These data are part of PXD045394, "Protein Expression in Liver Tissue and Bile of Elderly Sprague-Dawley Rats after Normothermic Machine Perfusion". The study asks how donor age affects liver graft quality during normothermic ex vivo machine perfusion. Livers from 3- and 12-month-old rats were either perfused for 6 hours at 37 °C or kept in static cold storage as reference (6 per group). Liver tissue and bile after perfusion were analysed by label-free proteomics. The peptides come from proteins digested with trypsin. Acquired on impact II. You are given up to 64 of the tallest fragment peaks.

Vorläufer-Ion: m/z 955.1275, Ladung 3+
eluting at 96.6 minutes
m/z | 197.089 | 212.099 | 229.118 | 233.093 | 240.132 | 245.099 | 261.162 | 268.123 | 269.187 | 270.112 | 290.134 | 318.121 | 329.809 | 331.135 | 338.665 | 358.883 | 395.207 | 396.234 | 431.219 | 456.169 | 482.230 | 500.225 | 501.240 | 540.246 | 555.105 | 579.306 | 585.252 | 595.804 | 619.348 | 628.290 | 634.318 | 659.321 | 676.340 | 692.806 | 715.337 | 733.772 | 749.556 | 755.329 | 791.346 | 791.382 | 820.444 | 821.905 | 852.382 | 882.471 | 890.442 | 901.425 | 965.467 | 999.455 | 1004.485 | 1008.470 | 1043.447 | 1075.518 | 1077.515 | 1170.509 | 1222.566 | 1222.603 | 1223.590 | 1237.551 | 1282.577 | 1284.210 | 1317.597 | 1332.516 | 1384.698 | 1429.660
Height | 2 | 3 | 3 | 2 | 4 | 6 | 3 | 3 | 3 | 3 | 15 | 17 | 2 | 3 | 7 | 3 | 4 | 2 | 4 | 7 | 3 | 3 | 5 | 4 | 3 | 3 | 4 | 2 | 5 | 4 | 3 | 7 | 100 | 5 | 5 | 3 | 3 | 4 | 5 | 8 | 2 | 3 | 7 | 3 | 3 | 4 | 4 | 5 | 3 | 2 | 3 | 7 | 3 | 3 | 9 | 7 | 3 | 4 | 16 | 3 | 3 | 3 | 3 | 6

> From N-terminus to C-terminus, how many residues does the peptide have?
A total of 25 residues.

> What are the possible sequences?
{"MWISNAEHAELFLVFANVDPPSGYR": "secure"}

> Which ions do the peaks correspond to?
261.162 is internal-LF | 290.134 is a2 | 318.121 is b2 | 395.207 is y3 | 431.219 is b3 | 482.230 is y4 | 500.225 is b4-H2O | 585.252 is b10++ | 659.321 is y6-NH3 | 676.340 is y6 | 715.337 is b12++ | 791.382 is y7 | 890.442 is y8 | 1004.485 is y9 | 1075.518 is y10 | 1222.603 is y11 | 1282.577 is b11 | 1429.660 is b12

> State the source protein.
Short/branched chain specific acyl-CoA dehydrogenase, mitochondrial (Acadsb, P70584), residues 206 to 230.

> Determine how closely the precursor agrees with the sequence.
Error in ppm: -6.7 (calculated m/z 955.1339).

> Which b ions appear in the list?
b2, b3, b10, b11 and b12.

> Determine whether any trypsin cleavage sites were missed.
None present.